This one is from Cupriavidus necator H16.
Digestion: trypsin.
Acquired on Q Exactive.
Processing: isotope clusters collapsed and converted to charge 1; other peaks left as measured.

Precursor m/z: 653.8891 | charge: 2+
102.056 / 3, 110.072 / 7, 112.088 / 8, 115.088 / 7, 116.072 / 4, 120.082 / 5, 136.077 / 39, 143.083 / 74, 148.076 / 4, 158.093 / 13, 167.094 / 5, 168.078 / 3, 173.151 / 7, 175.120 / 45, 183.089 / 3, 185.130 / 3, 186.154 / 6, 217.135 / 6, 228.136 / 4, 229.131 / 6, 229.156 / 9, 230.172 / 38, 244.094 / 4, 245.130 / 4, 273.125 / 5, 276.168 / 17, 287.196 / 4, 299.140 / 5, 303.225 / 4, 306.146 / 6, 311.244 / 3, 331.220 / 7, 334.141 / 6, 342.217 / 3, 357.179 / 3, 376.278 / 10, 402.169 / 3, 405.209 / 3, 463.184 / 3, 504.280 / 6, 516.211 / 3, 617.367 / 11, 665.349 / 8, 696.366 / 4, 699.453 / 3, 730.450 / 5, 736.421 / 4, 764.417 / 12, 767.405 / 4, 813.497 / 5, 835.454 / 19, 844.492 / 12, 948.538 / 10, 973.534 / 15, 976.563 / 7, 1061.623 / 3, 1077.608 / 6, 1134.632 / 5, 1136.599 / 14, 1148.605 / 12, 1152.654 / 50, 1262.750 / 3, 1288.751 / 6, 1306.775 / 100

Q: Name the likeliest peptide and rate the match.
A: [+229.1629]-TYNGVAILAR (99%)

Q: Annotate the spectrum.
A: y1 at 175.120, y7 at 699.453, y8 at 813.497, y9 at 976.563, b1 at 331.220, b4 at 665.349, b5 at 764.417, b6 at 835.454, b7 at 948.538, b8 at 1061.623, y1-NH3 at 158.093, y2-NH3 at 229.131, y3-NH3 at 342.217, a1 at 303.225, a5 at 736.421, precursor at 1306.775, int. GVA at 228.136, imm(R-NH3) at 112.088, imm(Y) at 136.077, tag ion at 230.172

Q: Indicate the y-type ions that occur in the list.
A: y1, y7, y8 and y9.